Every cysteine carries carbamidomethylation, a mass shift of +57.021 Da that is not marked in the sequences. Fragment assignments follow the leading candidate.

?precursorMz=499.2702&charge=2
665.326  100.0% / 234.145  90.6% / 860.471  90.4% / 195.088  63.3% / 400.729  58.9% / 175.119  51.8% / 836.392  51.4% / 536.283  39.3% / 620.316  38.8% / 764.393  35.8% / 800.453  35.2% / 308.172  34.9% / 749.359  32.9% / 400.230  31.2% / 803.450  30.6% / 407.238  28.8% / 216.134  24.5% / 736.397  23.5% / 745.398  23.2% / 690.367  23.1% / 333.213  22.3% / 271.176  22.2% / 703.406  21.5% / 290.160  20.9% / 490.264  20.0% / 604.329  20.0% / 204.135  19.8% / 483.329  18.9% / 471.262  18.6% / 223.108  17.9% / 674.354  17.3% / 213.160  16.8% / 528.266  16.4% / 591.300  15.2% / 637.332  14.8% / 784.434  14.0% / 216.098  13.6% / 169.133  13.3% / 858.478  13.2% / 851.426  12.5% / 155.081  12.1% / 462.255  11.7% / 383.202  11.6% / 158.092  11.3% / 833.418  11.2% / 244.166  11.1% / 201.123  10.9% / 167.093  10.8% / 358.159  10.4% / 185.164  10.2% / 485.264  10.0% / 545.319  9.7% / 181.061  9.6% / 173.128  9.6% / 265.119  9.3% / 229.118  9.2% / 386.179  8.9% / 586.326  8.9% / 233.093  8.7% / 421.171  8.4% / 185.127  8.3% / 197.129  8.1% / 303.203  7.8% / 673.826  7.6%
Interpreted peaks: [(234.145, "y2+ +SK"), (333.213, "y3+ +V"), (462.255, "y4+ +E"), (591.300, "y5+ +E"), (690.367, "y6+ +V"), (803.450, "y7+ +L"), (860.471, "y8+ +G"), (195.088, "b2+ +HG"), (308.172, "b3+ +L"), (407.238, "b4+ +V"), (536.283, "b5+ +E"), (665.326, "b6+ +E"), (764.393, "b7+ +V"), (851.426, "b8+ +S"), (216.134, "y2-H2O+"), (290.160, "b3-H2O+"), (833.418, "b8-H2O+"), (167.093, "a2+"), (637.332, "a6+"), (736.397, "a7+"), (490.264, "prec-H2O++"), (185.164, "LV-CO internal"), (201.123, "VE-CO internal"), (213.160, "LV internal"), (229.118, "VE internal"), (358.159, "VEE internal")]
Best candidate: HGLVEEVSK, 99%
PTMs: none | Formula: C43H72N12O15 | Calculated mass: 996.5240 Da | Error: +1.8 ppm | Backbone bonds with an ion: 8 of 8 | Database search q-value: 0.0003 | Order not shown by the fragments: none

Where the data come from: The sample was prepared from Nicotiana benthamiana. The study asks how TOR kinase regulates the chloroplast ppGpp synthase RSH3. Proteomic runs in Nicotiana benthamiana leaves test proximity labelling of proteins by TurboID-LST8 against a TurboID-YFP control (with or without co-expressed RSH3-GFP, 30 min or 2 h biotin). They also map phosphosites on immunoprecipitated RSH3 N-terminal region-GFP after TOR inhibition with AZD-8055 or a mock control. Sample details: material: leaf; treatment: vehicle (DMSO). Peptides were produced with trypsin as the protease. Fragment spectra were generated by HCD and measured on Q Exactive.